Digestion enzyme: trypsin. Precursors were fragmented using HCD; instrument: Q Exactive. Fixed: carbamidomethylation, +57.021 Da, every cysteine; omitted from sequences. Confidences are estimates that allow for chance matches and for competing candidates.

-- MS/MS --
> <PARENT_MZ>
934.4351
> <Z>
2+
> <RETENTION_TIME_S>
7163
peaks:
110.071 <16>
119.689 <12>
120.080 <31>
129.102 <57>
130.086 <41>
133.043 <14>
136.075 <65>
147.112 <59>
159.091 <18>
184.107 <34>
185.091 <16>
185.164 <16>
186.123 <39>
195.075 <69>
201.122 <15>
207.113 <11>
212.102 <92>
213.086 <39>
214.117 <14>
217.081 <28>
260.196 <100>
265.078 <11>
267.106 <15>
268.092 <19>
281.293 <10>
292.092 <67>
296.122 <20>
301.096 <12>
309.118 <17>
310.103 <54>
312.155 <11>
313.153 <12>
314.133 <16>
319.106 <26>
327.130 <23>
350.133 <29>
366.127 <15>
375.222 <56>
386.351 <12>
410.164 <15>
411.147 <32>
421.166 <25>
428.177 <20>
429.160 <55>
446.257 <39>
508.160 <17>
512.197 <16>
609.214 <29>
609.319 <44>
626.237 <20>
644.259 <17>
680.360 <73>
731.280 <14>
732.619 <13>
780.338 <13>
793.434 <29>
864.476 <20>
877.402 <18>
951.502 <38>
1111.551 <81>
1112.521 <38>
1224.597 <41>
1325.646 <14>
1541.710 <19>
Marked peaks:
- 129.102: y(1)-H2O
- 130.086: y(1)-NH3
- 133.043: imm C(cam)
- 136.075: imm Y
- 147.112: y(1)
- 184.107: a(2)
- 185.091: int(PD-CO)
- 195.075: b(2)-NH3
- 212.102: b(2)
- 213.086: int(PD)
- 217.081: int(DT)
- 260.196: y(2)
- 296.122: int(PDT-H2O)
- 301.096: int(CSA-H2O)
- 309.118: b(3)-H2O
- 310.103: b(3)-NH3
- 314.133: int(PDT)
- 319.106: int(CSA)
- 327.130: b(3)
- 350.133: int(YAD)
- 375.222: y(3)
- 410.164: b(4)-H2O
- 411.147: b(4)-NH3
- 421.166: int(AYAD)
- 428.177: b(4)
- 429.160: int(PDTD)
- 446.257: y(4)
- 609.319: y(5)
- 626.237: b(6)-H2O
- 644.259: b(6)
- 680.360: y(6)
- 793.434: y(7)
- 864.476: y(8)
- 877.402: y(16)²⁺
- 951.502: y(9)
- 1111.551: y(10)
- 1325.646: y(12)
Best hit: NPDTDTICSAIAYADLK, probability 99%
Modified residues: only the fixed ones; Elemental formula: C79H126N20O30S; Monoisotopic mass: 1866.8669 Da; Explained intensity: 72%; Measured neutral mass: 1866.856 Da